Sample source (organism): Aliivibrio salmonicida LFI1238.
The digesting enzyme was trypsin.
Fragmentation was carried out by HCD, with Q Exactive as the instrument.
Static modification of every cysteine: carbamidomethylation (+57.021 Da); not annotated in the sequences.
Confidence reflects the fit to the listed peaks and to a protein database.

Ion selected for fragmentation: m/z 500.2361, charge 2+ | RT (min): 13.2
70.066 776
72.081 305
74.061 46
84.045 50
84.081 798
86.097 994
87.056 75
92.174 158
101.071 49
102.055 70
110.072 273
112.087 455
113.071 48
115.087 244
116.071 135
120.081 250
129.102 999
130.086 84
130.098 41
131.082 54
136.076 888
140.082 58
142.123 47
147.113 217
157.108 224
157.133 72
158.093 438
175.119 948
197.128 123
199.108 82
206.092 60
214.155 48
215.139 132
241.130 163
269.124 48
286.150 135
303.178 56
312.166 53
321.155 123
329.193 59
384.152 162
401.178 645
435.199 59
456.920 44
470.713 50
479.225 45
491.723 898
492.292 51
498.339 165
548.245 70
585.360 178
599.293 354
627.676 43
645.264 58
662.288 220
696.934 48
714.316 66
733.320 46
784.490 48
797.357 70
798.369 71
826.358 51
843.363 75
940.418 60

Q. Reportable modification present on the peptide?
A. No, none to report.

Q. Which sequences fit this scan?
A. REDFNYR (firm, 99%)

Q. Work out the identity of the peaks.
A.
175.12,y1
491.72,precursor-NH3++
136.08,immonium Y
401.18,b3
112.09,immonium R-NH3
158.09,y1-NH3
599.29,y4
120.08,immonium F
157.11,y1-H2O
662.29,b5
384.15,b3-NH3
286.15,b2
321.16,y2-NH3
843.36,y6
87.06,immonium N
548.25,b4
102.06,immonium E
714.32,y5
435.20,y3-NH3
645.26,b5-NH3
84.05,immonium E-H2O
269.12,b2-NH3

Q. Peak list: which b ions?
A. b2, b3, b4 and b5.

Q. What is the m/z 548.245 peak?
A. That's b4 at m/z 548.245, in other words the first 4 residues (REDF), charge 1+.